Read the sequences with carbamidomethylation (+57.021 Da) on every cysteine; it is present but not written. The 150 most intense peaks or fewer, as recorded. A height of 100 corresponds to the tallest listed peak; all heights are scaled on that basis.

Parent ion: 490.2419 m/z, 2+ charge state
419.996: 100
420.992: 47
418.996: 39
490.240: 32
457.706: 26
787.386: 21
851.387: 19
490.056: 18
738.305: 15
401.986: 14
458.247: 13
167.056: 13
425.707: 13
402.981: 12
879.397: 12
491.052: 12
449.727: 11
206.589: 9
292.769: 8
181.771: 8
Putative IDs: {"KLEEAM(ox)DK": 0.90}
Molecular formula: C40H70N10O16S
Mass error: +0.1 ppm
Bonds covered: 2 of 7
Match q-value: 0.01
Protein's organism: Aquifex aeolicus
Ion assignments:
738.305: y6
851.387: y7
787.386: y7-CH4SO
490.240: parent^2+

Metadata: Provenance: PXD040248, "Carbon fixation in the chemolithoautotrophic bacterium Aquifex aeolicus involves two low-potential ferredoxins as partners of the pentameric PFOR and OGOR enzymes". Sample from Aquifex aeolicus. Sample details: strain: VF5; material: cells; medium: SME mineral medium with thiosulfate under H2/CO2; time: late exponential phase; extract: total protein extract (5% SDS), S-Trap digestion. Protein digestion was performed with trypsin. Which instrument and fragmentation? Q Exactive and HCD.